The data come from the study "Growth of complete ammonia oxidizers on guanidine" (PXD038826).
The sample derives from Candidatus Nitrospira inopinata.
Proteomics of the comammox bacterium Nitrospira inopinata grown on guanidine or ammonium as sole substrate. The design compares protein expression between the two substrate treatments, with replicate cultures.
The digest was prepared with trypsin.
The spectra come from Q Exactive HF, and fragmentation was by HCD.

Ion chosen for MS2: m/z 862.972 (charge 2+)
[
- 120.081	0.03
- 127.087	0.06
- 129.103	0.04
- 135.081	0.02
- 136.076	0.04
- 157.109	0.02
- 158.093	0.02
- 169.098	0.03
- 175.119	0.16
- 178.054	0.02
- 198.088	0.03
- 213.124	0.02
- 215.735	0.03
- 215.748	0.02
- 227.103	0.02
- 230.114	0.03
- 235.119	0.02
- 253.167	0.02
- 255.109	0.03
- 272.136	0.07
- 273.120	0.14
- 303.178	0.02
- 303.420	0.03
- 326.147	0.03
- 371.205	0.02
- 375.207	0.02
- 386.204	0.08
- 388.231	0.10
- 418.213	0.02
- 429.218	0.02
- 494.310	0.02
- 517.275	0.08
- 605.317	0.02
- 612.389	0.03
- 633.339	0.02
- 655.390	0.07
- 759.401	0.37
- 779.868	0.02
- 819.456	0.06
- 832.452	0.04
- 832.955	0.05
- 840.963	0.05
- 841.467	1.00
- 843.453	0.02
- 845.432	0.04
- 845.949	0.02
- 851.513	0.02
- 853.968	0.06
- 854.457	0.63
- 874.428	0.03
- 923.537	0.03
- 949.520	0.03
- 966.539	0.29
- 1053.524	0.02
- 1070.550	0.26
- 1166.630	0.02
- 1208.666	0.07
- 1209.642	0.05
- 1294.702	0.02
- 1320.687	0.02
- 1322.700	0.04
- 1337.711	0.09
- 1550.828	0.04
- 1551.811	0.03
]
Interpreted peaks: parent-17(2+) = 854.457, y(6) = 759.401, b(9) = 966.539, y(9) = 1070.550, y(1) = 175.119, b(3) = 273.120, y(3) = 388.231, b(12) = 1337.711, y(4) = 517.275, b(4) = 386.204, b(6) = 655.390, y(2)-17 = 272.136, b(11) = 1208.666, parent-18(2+) = 853.968, y(11)-17 = 1322.700, b(14) = 1550.828, y(7) = 874.428, b(2)-18 = 198.088, b(9)-17 = 949.520, b(3)-18 = 255.109, b(8) = 851.513, y(3)-17 = 371.205, y(1)-17 = 158.093, y(10)-17(2+) = 605.317, y(9)-17 = 1053.524, b(12)-17 = 1320.687, y(1)-18 = 157.109
Ranked matches:
  (carb)-TAGLLRPVDLEEVNR, probable, 90%
Calculated monoisotopic mass: 1723.9217 Da; Explained intensity: 58%; Protein's organism: Candidatus Nitrospira; Neutral mass: 1723.929 Da; Order taken from the database: T1-G3, L5-R6, P7-V8, L10-E11, V13-N14